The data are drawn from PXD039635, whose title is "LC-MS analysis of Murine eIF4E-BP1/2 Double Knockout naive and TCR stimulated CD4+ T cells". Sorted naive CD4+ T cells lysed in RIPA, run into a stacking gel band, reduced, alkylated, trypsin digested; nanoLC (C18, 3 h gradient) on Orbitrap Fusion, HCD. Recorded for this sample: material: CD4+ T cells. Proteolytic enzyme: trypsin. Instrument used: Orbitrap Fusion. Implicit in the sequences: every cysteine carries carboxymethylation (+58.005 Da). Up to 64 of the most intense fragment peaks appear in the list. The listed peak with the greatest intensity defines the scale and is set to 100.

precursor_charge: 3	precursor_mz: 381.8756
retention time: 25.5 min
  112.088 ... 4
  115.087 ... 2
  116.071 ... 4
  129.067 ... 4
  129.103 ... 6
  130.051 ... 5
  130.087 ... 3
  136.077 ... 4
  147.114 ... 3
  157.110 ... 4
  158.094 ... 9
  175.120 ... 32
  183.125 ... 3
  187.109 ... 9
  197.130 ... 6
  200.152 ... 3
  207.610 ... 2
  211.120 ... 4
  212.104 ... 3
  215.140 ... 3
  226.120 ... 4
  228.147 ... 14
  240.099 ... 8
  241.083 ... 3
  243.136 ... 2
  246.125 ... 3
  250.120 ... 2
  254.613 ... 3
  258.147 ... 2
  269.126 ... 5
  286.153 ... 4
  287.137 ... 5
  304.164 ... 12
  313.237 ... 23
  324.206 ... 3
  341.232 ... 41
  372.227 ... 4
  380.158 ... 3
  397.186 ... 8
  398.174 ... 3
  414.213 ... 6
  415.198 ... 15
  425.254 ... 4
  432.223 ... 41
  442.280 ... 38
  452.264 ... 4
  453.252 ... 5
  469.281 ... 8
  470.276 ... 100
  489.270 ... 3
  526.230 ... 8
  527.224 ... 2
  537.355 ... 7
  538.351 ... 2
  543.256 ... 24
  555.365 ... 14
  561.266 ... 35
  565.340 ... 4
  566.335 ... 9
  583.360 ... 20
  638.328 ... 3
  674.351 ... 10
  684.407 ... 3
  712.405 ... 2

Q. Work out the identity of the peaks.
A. 112.088: imm(R-NH3) | 157.110: y1-H2O | 158.094: y1-NH3 | 175.120: y1 | 200.152: a2 | 207.610: y3-H2O^2 | 211.120: b2-NH3 | 215.140: internal LE-CO | 228.147: b2 | 243.136: internal LE | 286.153: y2-H2O | 287.137: y2-NH3 | 304.164: y2 | 313.237: a3 | 324.206: b3-NH3 | 341.232: b3 | 414.213: y3-H2O | 415.198: y3-NH3 | 432.223: y3 | 442.280: a4 | 452.264: b4-H2O | 453.252: b4-NH3 | 470.276: b4 | 543.256: y4-H2O | 555.365: a5 | 561.266: y4 | 566.335: b5-NH3 | 583.360: b5 | 674.351: y5 | 684.407: a6 | 712.405: b6

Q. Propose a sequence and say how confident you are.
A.
1. RALELEQER | very high, 99%